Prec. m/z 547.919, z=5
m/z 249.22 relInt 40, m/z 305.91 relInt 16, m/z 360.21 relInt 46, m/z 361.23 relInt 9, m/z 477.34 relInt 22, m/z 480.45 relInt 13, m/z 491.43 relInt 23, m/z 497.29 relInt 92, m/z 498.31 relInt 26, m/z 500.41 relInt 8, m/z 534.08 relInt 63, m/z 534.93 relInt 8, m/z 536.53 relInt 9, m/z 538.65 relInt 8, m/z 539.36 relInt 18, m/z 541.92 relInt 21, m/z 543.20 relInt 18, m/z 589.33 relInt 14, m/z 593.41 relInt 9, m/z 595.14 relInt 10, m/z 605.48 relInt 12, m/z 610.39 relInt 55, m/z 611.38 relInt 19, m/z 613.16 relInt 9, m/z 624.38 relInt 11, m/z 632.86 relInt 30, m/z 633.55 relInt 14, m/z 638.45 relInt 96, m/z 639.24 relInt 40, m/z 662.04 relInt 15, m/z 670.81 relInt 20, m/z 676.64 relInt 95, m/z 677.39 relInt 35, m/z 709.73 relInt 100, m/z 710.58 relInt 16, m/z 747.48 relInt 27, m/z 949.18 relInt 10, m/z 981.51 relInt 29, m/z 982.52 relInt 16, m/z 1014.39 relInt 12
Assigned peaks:
249.22	y4++
305.91	y5++
360.21	y3
361.23	y3 iso1
480.45	b8++
497.29	y4
498.31	y4 iso1
543.20	b14+++
593.41	y5-NH3 or y15+++
610.39	y5
611.38	y5 iso1
676.64	b17+++
677.39	y11++
709.73	b18+++
747.48	b6
1014.39	b17++
Peptide call: (-17.03)-QRRPIIIVPLRGEDWTLVLHANR (firm)
Mods: cyclisation to pyroglutamate on the N-terminus | Theoretical neutral mass: 2734.5507 Da | Explained intensity: 54% | Backbone bonds with an ion: 8 of 22 | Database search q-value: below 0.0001 | Species: Cutibacterium granulosum | Neutral mass: 2734.559 Da | Residues the ladder does not order: Q1-I6, I7-V8, P9-G12, E13-D14, W15-L17, A21-R23

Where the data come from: The sample was taken from Cutibacterium granulosum DSM 20700. Proteolysis was carried out with trypsin. The peptide ions were fragmented by CID; the mass spectrometer was Orbitrap Fusion Lumos. MS2 resolution: low (0.5 m/z tolerance).